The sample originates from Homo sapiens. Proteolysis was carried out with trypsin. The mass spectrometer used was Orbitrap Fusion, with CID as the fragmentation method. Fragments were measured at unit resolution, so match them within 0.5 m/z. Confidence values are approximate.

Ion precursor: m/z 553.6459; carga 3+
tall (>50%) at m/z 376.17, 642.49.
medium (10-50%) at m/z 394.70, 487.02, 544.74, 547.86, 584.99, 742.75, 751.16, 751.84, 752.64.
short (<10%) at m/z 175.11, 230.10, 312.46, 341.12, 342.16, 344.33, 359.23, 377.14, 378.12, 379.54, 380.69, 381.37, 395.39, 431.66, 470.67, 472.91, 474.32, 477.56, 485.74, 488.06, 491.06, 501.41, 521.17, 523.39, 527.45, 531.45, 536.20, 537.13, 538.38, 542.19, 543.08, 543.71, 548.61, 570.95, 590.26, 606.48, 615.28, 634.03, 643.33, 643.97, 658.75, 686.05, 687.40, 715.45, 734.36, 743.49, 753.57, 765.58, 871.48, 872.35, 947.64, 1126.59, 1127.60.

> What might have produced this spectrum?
{"[TMT6plex]-NSK[TMT6plex]PSPVDSNR": "high, 99%"}

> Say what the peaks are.
175.11 -> y1 | 359.23 -> y3-17 | 376.17 -> y3 | 377.14 -> y3 M+1 | 394.70 -> b3(2+) | 487.02 -> b5(2+) | 547.86 -> precursor-18(3+) | 584.99 -> b7(2+) | 590.26 -> y5 | 642.49 -> b8(2+) | 686.05 -> b9(2+) | 687.40 -> y6 | 742.75 -> b10(2+) | 871.48 -> y8 | 872.35 -> y8 M+1

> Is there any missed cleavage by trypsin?
No, none.

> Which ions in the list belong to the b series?
b3, b5, b7, b8, b9 and b10.

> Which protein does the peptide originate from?
Partitioning defective 3 homolog (PARD3, Q8TEW0), residues 1135 to 1145.

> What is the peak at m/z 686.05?
For m/z 686.05, the assignment is b9(2+): the first 9 residues (NSKPSPVDS), charge 2+.